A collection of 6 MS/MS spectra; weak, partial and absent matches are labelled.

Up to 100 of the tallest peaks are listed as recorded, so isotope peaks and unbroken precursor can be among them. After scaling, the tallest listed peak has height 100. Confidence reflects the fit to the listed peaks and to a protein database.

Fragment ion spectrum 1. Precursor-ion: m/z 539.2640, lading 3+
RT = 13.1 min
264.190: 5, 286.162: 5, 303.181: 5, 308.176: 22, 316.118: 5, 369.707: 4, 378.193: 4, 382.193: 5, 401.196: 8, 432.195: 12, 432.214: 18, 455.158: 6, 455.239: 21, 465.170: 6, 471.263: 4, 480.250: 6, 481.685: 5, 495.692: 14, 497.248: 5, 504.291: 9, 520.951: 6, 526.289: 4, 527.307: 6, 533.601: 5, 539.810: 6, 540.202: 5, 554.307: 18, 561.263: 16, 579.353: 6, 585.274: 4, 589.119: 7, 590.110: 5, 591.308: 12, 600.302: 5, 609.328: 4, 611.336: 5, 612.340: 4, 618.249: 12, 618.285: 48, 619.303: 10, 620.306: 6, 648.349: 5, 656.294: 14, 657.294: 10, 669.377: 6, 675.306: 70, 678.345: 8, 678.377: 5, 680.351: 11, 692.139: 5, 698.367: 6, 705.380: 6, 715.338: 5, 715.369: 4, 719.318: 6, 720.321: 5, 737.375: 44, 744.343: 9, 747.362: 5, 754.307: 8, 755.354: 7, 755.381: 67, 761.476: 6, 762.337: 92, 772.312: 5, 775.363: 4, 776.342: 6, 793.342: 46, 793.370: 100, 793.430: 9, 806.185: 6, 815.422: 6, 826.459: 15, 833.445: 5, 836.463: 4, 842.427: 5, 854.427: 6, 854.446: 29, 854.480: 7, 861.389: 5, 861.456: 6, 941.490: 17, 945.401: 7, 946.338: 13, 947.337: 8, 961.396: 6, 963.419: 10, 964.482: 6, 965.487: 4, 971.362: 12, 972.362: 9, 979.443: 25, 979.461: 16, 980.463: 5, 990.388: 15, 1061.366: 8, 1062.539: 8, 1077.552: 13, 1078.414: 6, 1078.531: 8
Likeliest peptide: GIHFVGSGVSGGEEGAR
Match confidence: 0.99
Explained intensity: 42%
Annotated peaks: y8 at 762.337, y7 at 675.306, b8 at 755.381, y6 at 618.285, b8-H2O at 737.375, b9 at 854.446, b3 at 308.176, b4 at 455.239, y4 at 432.214, b5 at 554.307, b10 at 941.490, y5 at 561.263, a9 at 826.459, b7-H2O at 680.351, b7 at 698.367, y3 at 303.181, y9 at 861.389, b6 at 611.336, b8++ at 378.193

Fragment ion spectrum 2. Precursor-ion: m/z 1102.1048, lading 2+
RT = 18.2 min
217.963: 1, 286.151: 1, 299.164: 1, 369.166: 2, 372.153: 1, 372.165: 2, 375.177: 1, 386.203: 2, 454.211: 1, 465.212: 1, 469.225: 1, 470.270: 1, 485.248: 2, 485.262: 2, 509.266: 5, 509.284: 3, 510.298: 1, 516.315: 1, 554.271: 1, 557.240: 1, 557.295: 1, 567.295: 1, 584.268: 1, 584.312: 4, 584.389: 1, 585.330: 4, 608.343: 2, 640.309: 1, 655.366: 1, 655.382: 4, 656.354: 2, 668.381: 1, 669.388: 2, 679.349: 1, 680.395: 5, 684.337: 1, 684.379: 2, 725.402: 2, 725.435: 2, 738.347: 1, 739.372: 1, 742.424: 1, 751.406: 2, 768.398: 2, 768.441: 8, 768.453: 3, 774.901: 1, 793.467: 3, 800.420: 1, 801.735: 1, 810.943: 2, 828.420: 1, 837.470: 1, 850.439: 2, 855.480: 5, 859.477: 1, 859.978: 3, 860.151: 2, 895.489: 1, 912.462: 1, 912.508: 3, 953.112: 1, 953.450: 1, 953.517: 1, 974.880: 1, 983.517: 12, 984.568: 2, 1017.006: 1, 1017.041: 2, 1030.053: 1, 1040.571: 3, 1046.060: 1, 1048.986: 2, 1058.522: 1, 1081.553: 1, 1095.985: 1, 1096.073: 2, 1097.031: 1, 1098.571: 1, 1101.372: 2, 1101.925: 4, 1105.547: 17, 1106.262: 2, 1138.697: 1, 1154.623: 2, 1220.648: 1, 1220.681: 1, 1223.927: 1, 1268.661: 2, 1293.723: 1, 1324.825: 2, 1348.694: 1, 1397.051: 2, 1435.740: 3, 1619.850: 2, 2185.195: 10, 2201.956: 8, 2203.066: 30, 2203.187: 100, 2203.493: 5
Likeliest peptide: IGQWVAISGAGGGLGSLAVQYAK
Match confidence: 0.99
Explained intensity: 46%
Annotated peaks: parent at 2203.187, b10 at 983.517, b7 at 768.441, y4 at 509.266, b8 at 855.480, b5 at 584.312, y16 at 1435.740, b9 at 912.508, y19++ at 859.978, b11 at 1040.571, b4 at 485.248, y21++ at 1017.041, y18 at 1619.850, y5 at 608.343, b7-NH3 at 751.406, b5-NH3 at 567.295, y15 at 1348.694, b6 at 655.366, y13 at 1220.648, b8-H2O at 837.470

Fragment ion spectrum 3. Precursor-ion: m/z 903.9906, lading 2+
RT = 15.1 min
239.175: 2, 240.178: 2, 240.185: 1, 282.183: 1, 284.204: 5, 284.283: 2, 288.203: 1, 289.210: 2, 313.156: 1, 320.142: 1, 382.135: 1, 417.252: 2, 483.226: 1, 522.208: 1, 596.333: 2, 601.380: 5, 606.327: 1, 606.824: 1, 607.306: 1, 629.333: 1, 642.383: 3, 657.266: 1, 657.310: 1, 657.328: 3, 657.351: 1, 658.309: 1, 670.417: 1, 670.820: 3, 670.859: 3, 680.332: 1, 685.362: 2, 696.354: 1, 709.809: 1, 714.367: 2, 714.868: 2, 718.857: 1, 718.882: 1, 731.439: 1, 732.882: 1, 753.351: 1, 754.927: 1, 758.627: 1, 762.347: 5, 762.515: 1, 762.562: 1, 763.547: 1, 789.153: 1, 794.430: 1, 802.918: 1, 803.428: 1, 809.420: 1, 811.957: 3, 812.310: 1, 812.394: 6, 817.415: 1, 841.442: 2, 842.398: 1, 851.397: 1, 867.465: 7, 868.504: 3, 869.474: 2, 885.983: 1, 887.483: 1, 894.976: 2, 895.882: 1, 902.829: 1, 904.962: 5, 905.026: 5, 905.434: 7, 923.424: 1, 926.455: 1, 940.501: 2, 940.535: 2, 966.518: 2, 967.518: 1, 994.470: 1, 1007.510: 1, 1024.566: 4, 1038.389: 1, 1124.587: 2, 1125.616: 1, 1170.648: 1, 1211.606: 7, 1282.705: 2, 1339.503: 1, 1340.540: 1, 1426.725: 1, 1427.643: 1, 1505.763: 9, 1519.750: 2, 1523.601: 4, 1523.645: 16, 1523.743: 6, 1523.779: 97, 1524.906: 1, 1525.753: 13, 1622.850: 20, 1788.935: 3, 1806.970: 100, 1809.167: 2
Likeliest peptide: AIVPSGASTGVHEALELR
Match confidence: 0.90
Explained intensity: 58%
Annotated peaks: parent at 1806.970, y15 at 1523.779, y16 at 1622.850, y15-H2O at 1505.763, y7 at 867.465, y8 at 966.518, b7 at 596.333, b10 at 841.442, b11 at 940.501, y3 at 417.252, y10 at 1124.587, parent-H2O++ at 894.976, b16 at 1519.750, y8 isotope at 967.518, y11++ isotope at 606.824, y11++ at 606.327, y16-H2O++ at 802.918, y2 at 288.203, y14 at 1426.725

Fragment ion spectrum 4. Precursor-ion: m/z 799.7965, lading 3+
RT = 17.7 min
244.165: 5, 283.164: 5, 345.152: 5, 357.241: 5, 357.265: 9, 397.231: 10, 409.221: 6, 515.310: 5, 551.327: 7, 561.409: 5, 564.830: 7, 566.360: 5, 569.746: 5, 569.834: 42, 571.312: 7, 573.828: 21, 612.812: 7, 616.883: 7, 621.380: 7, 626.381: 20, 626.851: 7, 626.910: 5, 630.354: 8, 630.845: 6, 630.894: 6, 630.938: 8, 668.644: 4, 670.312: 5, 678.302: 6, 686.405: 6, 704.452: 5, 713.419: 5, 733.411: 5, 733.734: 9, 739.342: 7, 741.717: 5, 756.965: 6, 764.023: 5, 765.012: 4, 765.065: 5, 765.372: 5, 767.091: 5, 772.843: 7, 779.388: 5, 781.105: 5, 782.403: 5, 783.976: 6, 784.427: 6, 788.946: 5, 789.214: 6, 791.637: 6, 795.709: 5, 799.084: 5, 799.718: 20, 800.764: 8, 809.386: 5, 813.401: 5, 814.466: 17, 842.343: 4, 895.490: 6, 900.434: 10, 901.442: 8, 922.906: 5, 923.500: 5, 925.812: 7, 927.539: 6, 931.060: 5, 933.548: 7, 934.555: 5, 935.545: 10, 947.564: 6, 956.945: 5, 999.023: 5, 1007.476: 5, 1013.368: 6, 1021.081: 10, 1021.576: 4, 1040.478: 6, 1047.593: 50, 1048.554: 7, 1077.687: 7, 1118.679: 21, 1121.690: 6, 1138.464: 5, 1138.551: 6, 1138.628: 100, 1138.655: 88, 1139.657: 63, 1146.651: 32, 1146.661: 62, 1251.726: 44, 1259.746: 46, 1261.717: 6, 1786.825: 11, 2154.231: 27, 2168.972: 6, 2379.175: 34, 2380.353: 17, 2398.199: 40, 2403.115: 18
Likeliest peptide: LLGHVTIAQGGVLPNIQSELLPK
Match confidence: 0.99
Explained intensity: 41%
Annotated peaks: y10 at 1138.655, y10 isotope at 1139.657, b12 at 1146.661, b11 at 1047.593, b13 at 1259.746, y11 at 1251.726, y10++ at 569.834, b21 at 2154.231, b12++ at 573.828, y7 at 814.466, b20++ at 1021.081, b12-H2O++ at 564.830, b6 at 621.380, b9 at 933.548, y8 at 927.539, y6 at 686.405, b9 isotope at 934.555, y2 at 244.165, b20++ isotope at 1021.576

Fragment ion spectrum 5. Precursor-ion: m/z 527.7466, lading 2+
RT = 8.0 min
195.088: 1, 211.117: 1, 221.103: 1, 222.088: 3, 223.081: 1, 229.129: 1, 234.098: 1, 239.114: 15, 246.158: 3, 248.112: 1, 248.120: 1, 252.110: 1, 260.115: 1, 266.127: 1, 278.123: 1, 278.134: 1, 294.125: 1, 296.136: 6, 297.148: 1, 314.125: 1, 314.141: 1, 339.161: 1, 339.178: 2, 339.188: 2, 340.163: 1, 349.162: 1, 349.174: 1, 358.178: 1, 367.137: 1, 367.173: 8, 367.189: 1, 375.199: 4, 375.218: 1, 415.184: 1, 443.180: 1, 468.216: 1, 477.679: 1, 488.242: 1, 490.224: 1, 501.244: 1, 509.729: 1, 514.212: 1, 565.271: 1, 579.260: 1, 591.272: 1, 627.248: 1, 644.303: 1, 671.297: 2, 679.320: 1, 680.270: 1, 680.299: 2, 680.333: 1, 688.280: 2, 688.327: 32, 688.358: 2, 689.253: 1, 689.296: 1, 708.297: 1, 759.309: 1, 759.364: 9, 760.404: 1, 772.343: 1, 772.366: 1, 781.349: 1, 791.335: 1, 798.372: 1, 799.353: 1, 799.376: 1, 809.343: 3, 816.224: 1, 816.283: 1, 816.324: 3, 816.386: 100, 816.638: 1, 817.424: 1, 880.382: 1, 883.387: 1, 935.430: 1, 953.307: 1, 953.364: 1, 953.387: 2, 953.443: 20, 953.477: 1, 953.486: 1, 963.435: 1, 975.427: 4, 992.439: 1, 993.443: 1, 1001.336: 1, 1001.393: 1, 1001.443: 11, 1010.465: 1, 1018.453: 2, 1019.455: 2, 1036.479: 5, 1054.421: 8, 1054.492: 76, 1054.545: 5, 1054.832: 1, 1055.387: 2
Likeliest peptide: THGAPTDEAR
Match confidence: 0.99
Explained intensity: 77%
Annotated peaks: y8 at 816.386, parent at 1054.492, y6 at 688.327, y9 at 953.443, b2 at 239.114, y7 at 759.364, b4 at 367.173, b3 at 296.136, y3 at 375.199, y2 at 246.158, b8 at 809.343, b7 at 680.299, a4 at 339.178, y6-NH3 at 671.297, internal-HGA at 266.127, y5 at 591.272, y8-H2O at 798.372, a2 at 211.117, b3-H2O at 278.123, b2-H2O at 221.103, internal-HG at 195.088, b9 at 880.382, y8-H2O isotope at 799.376, internal-PTDE at 443.180, b8-H2O at 791.335, y4 at 490.224, y8-NH3 at 799.353, b6 at 565.271, internal-PTDEA at 514.212, a8 at 781.349, y9-H2O at 935.430, y9-H2O++ at 468.216, b4-H2O at 349.162, y2-NH3 at 229.129

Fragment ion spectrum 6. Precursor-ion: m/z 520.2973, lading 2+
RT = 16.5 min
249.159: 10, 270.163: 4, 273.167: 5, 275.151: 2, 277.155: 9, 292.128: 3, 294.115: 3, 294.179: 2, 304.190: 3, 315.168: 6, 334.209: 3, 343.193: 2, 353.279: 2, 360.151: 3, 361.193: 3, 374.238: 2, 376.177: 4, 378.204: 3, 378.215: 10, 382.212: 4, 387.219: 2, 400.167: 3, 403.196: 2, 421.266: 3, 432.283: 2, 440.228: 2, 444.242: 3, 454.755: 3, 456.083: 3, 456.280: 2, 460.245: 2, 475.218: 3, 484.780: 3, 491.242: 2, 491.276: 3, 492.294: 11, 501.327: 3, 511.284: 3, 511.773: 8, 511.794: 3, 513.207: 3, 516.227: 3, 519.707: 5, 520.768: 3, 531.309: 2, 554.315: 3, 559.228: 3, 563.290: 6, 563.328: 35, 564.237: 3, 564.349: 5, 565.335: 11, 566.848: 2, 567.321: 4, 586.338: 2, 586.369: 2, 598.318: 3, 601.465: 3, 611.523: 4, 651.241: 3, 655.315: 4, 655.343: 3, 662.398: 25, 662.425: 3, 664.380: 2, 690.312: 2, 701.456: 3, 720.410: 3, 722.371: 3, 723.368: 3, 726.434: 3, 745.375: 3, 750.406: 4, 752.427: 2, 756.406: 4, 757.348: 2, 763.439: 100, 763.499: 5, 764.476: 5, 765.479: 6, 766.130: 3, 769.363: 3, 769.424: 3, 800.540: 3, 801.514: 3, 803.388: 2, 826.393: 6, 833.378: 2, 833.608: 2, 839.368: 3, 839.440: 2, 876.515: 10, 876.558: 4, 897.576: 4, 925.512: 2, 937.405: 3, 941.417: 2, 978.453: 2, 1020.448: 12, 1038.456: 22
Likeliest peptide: YLTVAAVFR
Match confidence: 0.70
Other possibilities: another sequence or form [0.30]
Annotated peaks: y7 at 763.439, y5 at 563.328, y6 at 662.398, y4 at 492.294, y8 at 876.515, a2 at 249.159, b2 at 277.155, parent-NH3++ at 511.794, b3 at 378.204

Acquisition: Protease: trypsin. Instrument: autoflex, CID.